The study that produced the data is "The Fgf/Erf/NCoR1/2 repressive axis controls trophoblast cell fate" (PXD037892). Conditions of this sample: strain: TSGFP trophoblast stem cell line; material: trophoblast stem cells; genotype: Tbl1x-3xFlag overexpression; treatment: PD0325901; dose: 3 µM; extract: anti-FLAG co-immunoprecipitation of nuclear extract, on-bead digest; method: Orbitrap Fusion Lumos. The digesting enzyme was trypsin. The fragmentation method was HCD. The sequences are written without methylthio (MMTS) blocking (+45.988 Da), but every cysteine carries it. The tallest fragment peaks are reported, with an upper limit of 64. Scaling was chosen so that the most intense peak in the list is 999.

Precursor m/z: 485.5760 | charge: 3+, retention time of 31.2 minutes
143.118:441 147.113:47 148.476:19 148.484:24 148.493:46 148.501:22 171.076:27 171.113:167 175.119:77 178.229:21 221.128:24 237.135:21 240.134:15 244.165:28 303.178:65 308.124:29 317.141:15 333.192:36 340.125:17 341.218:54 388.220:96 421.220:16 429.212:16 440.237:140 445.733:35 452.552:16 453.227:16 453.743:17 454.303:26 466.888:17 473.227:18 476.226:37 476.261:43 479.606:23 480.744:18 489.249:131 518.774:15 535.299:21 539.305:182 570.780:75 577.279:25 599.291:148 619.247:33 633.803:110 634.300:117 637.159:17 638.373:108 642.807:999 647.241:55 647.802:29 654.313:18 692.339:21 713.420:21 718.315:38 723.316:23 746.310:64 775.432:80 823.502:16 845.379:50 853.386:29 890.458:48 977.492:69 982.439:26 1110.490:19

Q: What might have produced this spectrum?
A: AVSGYSDHVVHQR
Confidence: confident, 99%
Other possibilities: none close

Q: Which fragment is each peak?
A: 143.118 (a2+), 171.113 (b2+), 175.119 (y1+), 237.135 (internal HV), 240.134 (b3-H2O+), 303.178 (y2+), 308.124 (internal SGY), 340.125 (internal SDH), 388.220 (y6++), 440.237 (y3+), 445.733 (y7++), 489.249 (y8++), 539.305 (y4+), 570.780 (y9++), 599.291 (y10++), 633.803 (y11-H2O++), 634.300 (y11-NH3++), 638.373 (y5+), 642.807 (y11++), 692.339 (y12++), 775.432 (y6+), 890.458 (y7+), 977.492 (y8+)

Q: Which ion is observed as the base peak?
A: For m/z 642.807, the assignment is y11++: the last 11 residues (SGYSDHVVHQR), charge 2+.

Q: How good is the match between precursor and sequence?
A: The m/z calculates to 485.5760, so the error is 0.0 ppm.